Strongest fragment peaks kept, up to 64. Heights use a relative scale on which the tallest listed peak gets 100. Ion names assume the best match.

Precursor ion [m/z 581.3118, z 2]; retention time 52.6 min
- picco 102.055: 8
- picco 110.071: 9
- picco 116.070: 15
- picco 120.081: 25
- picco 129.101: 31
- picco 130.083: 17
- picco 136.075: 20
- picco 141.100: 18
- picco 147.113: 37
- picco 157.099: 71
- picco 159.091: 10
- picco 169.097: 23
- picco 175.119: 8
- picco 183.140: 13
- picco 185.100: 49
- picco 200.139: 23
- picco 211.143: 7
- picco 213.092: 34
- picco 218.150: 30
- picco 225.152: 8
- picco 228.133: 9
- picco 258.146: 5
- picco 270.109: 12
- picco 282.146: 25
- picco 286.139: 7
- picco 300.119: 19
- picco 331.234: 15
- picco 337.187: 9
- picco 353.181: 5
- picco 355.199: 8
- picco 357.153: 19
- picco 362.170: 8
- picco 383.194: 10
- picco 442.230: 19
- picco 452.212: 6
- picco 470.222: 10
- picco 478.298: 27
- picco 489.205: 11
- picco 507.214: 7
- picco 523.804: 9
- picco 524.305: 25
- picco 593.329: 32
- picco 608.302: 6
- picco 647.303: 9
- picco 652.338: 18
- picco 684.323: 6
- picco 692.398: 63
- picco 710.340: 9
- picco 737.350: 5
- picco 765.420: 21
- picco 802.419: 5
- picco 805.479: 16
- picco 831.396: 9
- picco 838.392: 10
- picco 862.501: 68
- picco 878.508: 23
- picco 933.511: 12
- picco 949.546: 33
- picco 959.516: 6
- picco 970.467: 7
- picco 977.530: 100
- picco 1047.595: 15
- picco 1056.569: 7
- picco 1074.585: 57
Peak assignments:
147.113  y1
218.150  y2
331.234  y3
478.298  y4
593.329  y5
692.398  y6
805.479  y7
862.501  y8
977.530  y9
1074.585  y10
300.119  b3
470.222  b5
684.323  b7
831.396  b8
129.101  y1-H2O
200.139  y2-H2O
959.516  y9-H2O
1056.569  y10-H2O
452.212  b5-H2O
157.099  a2
442.230  a5
270.109  internal PDG
286.139  internal DGL
362.170  internal VDF
383.194  internal PDGL
120.081  imm. F
Sequence: SPDGLVDFLAK
Posterior probability: 99%
Alternatives: none
Elemental formula: C53H84N12O17 | Calculated monoisotopic mass: 1160.6077 Da | Mass error: +1.1 ppm | Matched intensity: 57% | Order not shown by the fragments: none

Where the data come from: The proteins had been digested by trypsin.